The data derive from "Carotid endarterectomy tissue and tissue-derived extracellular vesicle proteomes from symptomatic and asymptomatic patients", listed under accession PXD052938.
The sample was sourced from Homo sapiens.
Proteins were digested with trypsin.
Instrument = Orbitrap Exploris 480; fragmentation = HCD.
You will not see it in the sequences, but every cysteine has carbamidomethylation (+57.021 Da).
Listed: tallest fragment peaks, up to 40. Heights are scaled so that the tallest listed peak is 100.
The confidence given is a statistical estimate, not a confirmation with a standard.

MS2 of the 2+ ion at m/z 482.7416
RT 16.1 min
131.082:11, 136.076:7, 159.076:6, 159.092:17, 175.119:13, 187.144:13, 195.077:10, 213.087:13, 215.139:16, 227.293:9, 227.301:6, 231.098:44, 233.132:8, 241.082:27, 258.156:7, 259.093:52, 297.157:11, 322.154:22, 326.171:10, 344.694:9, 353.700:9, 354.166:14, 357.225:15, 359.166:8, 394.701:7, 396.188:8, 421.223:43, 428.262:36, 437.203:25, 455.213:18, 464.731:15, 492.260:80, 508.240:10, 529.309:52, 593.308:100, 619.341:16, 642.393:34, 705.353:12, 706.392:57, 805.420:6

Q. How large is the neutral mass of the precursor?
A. 963.469 Da, from (m/z − 1.00728) × 2.

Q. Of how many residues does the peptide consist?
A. 8 residues long.

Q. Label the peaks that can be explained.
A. y1 +R = 175.119; y2 +M(ox) = 322.154; y3 +V = 421.223; y4 +A = 492.260; y5 +T = 593.308; y5 2+ = 297.157; y6 +L = 706.392; y6 2+ = 353.700; b2 +EE = 259.093; y2-CH4SO = 258.156; y3-CH4SO = 357.225; y4-CH4SO = 428.262; y5-CH4SO = 529.309; y6-CH4SO = 642.393; y6-H2O 2+ = 344.694; b2-H2O = 241.082; b3-H2O = 354.166; b4-H2O = 455.213; a2 = 231.098; internal LT-CO = 187.144; internal LT = 215.139

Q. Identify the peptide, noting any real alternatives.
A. EELTAVM(ox)R (99%)

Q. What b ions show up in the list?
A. b2.

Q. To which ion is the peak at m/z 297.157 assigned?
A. mz=297.157; ion=y5 2+; description=the last 5 residues (TAVMR), charge 2+